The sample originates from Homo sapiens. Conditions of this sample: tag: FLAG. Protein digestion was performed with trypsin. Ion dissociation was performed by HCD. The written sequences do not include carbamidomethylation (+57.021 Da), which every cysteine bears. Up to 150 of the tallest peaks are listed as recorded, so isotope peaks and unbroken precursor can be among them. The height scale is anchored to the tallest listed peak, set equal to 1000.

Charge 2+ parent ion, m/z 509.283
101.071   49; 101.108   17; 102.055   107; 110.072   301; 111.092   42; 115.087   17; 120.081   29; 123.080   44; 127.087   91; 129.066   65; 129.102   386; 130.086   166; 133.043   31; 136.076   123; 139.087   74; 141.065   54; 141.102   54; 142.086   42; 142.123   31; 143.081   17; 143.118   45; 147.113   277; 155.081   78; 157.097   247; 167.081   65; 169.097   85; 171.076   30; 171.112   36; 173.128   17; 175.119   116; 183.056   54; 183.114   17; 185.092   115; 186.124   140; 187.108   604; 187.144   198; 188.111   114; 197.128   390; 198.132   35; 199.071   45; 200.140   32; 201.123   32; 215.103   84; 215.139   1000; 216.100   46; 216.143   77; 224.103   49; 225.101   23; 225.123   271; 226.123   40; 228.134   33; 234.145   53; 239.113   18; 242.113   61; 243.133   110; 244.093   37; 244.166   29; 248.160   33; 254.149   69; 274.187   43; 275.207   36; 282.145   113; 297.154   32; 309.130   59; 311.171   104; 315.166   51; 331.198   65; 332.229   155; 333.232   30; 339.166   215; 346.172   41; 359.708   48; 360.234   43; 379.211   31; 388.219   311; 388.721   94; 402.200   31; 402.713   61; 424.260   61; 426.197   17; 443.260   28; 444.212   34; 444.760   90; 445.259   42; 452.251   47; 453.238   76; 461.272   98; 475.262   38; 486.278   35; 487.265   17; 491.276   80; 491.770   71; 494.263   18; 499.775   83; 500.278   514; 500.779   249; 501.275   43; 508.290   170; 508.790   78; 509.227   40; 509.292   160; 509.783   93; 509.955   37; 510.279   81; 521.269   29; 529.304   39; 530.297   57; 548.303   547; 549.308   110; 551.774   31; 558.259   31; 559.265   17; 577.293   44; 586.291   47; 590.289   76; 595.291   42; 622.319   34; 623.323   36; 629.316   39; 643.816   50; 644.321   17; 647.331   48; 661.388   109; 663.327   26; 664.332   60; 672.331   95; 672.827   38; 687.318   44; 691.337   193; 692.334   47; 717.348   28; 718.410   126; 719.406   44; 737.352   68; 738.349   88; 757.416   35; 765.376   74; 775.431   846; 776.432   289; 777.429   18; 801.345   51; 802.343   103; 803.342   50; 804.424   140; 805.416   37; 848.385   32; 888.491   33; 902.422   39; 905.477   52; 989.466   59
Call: ELGGLSEGKK
Est. probability: 99%
Elemental formula: C43H76N12O16; Explained intensity: 49%; Bond coverage: 9 of 9; Taxon: Homo sapiens; Neutral mass: 1016.551 Da; Residues whose order the peaks leave open: none
Peak annotations: 101.108 imm. K, 102.055 a(1)+, 129.102 y(1)-H2O+, 130.086 y(1)-NH3+, 143.118 int(LG-CO), 147.113 y(1)+, 171.112 int(LG), 173.128 int(LS-CO), 183.114 int(LS-H2O), 186.124 int(GK), 201.123 int(LS), 215.139 a(2)+, 216.143 a(2)+ iso1, 225.123 b(2)-H2O+, 228.134 int(LGG), 243.133 b(2)+, 275.207 y(2)+, 282.145 b(3)-H2O+, 297.154 int(EGK-H2O), 315.166 int(EGK), 331.198 y(6)++, 332.229 y(3)+, 333.232 y(3)+ iso1, 339.166 b(4)-H2O+, 359.708 y(7)++, 379.211 y(8)-H2O++, 388.219 y(8)++, 388.721 y(8)++ iso1, 402.200 int(SEGK), 443.260 y(4)-H2O+, 444.760 y(9)++, 445.259 y(9)++ iso1, 452.251 b(5)-H2O+, 461.272 y(4)+, 500.278 precursor-H2O++, 500.779 precursor-H2O++ iso1, 530.297 y(5)-H2O+, 548.303 y(5)+, 549.308 y(5)+ iso1, 661.388 y(6)+, 718.410 y(7)+, 757.416 y(8)-H2O+, 775.431 y(8)+, 776.432 y(8)+ iso1, 777.429 y(8)+ iso2